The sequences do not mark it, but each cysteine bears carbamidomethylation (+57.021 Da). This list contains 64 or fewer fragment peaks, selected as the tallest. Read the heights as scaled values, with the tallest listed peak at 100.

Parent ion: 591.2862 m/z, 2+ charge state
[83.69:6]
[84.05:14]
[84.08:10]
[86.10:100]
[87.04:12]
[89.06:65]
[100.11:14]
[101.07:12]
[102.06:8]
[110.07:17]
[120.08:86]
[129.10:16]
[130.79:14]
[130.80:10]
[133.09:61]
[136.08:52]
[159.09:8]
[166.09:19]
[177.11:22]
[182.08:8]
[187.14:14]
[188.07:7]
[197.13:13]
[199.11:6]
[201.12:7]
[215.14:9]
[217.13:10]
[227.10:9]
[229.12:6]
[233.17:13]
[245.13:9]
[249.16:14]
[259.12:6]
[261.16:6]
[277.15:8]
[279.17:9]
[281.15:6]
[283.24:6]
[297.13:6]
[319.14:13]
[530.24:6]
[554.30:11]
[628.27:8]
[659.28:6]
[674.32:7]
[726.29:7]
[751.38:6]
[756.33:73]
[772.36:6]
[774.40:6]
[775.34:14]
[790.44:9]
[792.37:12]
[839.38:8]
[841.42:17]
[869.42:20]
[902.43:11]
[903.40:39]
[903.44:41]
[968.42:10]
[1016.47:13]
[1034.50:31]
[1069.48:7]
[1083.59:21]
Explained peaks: {"166.09": "y1 +F", "279.17": "y2 +L", "1034.50": "y8", "245.13": "b2 +FP", "775.34": "b6", "903.40": "b7 +Q", "261.16": "y2-H2O", "217.13": "a2", "530.24": "internal YTHQ", "628.27": "internal PEYTH", "756.33": "internal PEYTHQ", "84.05": "imm E-H2O", "86.10": "imm L/I", "101.07": "imm Q", "102.06": "imm E", "110.07": "imm H", "120.08": "imm F", "136.08": "imm Y"}
Call: FPEYTHQLF, 0.99
Modified residues: none
Error: +2.1 ppm
Backbone bonds with an ion: 5 of 8
From protein: Histone acetyltransferase type B catalytic subunit (HAT1, O14929)
Organism: Homo sapiens
Neutral mass: 1180.558 Da
Order taken from the database: E3-H6

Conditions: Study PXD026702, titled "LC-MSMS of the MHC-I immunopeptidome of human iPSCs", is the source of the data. Sample organism: Homo sapiens. Recorded for this sample: strain: Fibro-iPSC; material: cells; treatment: interferon gamma; dose: 40 ng/mL; time: 72 hours; extract: MHC class I immunoprecipitation (W6/32). The analysis was done without digesting the sample with a protease. The instrument in this experiment was Q Exactive HF.